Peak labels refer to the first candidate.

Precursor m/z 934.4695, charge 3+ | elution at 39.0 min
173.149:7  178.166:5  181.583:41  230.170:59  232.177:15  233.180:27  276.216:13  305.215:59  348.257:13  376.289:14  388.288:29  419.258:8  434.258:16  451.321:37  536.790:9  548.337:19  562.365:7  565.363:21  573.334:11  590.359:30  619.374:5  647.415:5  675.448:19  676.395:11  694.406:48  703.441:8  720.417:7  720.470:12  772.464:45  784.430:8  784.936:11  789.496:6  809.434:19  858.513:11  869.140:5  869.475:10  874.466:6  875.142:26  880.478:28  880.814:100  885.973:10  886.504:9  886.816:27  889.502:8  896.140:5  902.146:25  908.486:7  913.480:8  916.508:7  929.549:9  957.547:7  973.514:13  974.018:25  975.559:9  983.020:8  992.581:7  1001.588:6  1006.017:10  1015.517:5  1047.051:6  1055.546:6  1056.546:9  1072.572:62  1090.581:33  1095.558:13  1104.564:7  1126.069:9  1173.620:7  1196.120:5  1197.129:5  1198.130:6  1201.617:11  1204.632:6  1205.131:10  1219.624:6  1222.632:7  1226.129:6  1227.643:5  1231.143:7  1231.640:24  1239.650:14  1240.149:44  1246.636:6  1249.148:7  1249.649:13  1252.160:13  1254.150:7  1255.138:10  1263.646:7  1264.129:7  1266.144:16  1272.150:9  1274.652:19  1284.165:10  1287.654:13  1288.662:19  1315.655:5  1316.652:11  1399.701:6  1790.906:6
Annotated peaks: tag ion 305.215, b1 434.258, y1 451.321, b7-H3PO4^2+ 536.790, y2-NH3 548.337, a2 562.365, y2 565.363, b2-NH3 573.334, b2 590.359, a3 675.448, y3-H2O 676.395, y3 694.406, b3 703.441, b4-H3PO4 772.464, y4 809.434, b5-H3PO4 886.504, b6-H3PO4 957.547, b7-H3PO4 1072.572, b8-H3PO4 1201.617, b9-H3PO4 1315.655
Assignment: (tmtpro)-ERIS(ph)NADENM(ox)K(tmtpro)DENK(tmtpro)
Confidence: high
Monoisotopic mass: 2800.3884 Da | Error: -0.6 ppm | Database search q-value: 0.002 | Source protein: Uncharacterized protein (PF3D7_1467600, A0A144A2Q6) | Residues whose order the peaks leave open: S4-K11

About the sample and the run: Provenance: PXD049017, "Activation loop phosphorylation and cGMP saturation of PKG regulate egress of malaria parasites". The sample under study is from Plasmodium falciparum 3D7. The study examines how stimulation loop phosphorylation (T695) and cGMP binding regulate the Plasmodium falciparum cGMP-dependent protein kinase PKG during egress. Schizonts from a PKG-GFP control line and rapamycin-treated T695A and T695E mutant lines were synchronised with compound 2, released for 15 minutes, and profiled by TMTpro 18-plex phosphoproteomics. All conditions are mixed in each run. The sample: strain: 3D7; material: schizonts; treatment: compound 2 for 2 h then washout for 15 min; extract: phosphopeptides (SMOAC TiO2 and Fe-NTA), high pH reversed-phase fraction; tmt mix: PKG-GFP control, pkg T695A and pkg T695E lines (rapamycin treated), 3 biological x 2 technical replicates; fraction: 4. Proteolysis: trypsin. Spectra from Orbitrap Eclipse, fragmentation method HCD.